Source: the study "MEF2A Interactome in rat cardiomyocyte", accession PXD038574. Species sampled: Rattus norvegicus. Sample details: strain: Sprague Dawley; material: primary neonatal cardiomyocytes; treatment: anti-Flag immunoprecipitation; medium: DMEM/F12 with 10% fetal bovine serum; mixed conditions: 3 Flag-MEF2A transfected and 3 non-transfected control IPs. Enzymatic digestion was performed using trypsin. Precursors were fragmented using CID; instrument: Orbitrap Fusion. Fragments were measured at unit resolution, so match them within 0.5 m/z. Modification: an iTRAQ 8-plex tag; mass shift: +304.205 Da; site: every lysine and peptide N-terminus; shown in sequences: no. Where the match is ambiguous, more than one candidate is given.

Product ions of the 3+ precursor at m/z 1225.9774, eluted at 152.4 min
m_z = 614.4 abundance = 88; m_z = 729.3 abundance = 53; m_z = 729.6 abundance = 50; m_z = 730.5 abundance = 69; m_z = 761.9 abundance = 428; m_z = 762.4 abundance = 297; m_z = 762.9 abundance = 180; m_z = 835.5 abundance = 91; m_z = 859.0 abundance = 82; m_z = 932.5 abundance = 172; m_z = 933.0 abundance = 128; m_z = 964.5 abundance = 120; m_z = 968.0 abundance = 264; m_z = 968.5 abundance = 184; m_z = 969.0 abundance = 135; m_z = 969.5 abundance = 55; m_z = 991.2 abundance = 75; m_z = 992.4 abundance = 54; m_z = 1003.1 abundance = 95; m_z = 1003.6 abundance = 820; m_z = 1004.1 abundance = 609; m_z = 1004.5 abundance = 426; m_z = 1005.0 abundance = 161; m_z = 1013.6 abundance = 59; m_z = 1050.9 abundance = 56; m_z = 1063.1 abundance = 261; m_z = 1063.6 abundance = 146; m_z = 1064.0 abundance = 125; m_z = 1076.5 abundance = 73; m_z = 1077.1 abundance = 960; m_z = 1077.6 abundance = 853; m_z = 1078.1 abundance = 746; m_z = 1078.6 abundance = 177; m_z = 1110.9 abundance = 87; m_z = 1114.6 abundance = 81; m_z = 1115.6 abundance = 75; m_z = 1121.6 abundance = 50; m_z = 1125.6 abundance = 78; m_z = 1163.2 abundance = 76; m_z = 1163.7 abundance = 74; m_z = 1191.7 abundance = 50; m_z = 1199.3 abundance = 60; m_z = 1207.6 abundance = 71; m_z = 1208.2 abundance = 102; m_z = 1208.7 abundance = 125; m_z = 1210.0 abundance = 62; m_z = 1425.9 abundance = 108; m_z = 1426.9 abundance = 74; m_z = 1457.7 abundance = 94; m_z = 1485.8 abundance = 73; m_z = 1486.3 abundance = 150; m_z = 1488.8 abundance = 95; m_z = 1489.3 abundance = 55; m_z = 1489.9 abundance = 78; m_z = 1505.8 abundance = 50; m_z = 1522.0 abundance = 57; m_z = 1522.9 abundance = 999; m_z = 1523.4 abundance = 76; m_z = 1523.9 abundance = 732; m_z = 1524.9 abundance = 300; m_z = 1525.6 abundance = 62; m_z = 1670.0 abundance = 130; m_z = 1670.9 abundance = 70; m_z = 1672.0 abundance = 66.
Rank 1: FSKEEIDQMFAAFPPDVTGNLDYK isolated at M+1 (confidence 90%)
Modified residues: only the fixed ones; Calculated monoisotopic mass: 3673.9106 Da; Explained intensity: 38%; Bond coverage: 10 of 23; Order not fixed by the main ion series: F1-D7, Q8-M9, P15-V17, G19-D22, Y23-K24
Fragment annotation:
| m/z | ion |
|---|---|
| 614.4 | y2 |
| 1013.6 | y6 |
| 1114.6 | y7 |
| 1425.9 | y10 |
| 1522.9 | y11 |
| 761.9 | y11^2+ |
| 1670.0 | y12 |
| 835.5 | y12^2+ |
| 1457.7 | b7 |
| 859.0 | b9^2+ |
| 932.5 | b10^2+ |
| 968.0 | b11^2+ |
| 1003.6 | b12^2+ |
| 1077.1 | b13^2+ |
| 1125.6 | b14^2+ |
| 1505.8 | y11-NH3 |
| 1426.9 | y10 M+1 |
| 1670.9 | y12 M+1 |